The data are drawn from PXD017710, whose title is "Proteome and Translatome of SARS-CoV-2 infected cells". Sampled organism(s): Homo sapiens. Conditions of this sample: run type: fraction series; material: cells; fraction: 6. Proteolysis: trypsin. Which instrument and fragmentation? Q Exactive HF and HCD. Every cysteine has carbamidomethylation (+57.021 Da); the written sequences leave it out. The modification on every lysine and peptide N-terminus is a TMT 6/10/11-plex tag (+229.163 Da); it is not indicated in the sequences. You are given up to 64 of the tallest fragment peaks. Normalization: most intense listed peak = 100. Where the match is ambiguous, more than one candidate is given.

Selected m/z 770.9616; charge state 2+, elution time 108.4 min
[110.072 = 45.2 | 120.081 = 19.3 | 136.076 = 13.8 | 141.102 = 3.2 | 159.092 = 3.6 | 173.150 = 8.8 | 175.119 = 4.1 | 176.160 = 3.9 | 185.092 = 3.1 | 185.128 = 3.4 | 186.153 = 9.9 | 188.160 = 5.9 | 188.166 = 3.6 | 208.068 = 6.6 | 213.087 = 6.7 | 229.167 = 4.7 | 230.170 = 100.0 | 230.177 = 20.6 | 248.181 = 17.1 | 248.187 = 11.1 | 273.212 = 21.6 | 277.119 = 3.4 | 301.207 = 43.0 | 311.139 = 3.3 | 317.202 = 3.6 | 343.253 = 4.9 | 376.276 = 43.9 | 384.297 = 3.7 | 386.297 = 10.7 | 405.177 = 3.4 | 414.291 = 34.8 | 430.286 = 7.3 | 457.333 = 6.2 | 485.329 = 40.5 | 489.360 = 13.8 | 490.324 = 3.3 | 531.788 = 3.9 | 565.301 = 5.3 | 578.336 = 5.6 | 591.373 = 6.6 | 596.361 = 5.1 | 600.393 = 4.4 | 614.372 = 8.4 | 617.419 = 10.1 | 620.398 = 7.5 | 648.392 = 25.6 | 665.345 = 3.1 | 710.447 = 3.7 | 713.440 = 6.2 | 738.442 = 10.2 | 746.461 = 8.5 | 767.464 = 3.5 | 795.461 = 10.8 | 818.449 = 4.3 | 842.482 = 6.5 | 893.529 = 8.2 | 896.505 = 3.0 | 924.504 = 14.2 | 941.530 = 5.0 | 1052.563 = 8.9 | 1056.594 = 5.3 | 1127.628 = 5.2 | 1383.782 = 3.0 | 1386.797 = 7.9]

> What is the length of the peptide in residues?
Number of residues: 9.

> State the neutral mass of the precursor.
1539.909 Da, calculated as (m/z − 1.00728) × 2.

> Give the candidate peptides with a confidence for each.
ALAYFEQLK (prob. 99%)

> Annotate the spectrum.
m/z 120.081: imm F
m/z 136.076: imm Y
m/z 185.128: LA internal
m/z 230.170: cleaved tag
m/z 273.212: a1
m/z 277.119: FE internal
m/z 301.207: b1
m/z 311.139: YF internal
m/z 376.276: y1
m/z 386.297: a2
m/z 405.177: FEQ internal
m/z 414.291: b2
m/z 457.333: a3
m/z 485.329: b3
m/z 489.360: y2
m/z 600.393: y3-NH3
m/z 617.419: y3
m/z 620.398: a4
m/z 648.392: b4
m/z 746.461: y4
m/z 767.464: a5
m/z 795.461: b5
m/z 893.529: y5
m/z 896.505: a6
m/z 924.504: b6
m/z 1052.563: b7
m/z 1056.594: y6
m/z 1127.628: y7

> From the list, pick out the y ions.
y1, y2, y3, y4, y5, y6 and y7.

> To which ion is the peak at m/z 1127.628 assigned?
Peak m/z 1127.628 -> y7: the last 7 residues (AYFEQLK), charge 1+.

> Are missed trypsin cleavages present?
None.